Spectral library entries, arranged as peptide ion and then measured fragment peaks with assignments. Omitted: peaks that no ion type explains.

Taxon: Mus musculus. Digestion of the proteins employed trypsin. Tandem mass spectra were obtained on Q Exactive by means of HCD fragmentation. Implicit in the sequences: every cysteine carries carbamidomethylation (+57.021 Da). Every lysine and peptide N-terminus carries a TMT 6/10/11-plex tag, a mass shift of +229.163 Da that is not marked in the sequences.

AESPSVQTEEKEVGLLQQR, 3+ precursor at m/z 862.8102
175.119 32 y1
230.171 100 tag ion
273.213 21 a1
301.208 31 b1
402.256 17 a2
430.251 61 b2
517.283 44 b3
701.368 20 b5
714.426 26 y6
800.435 18 b6
813.496 25 y7
887.467 16 b12^2
965.513 17 b14^2
1206.659 20 b18^2
Assignment confidence: 99%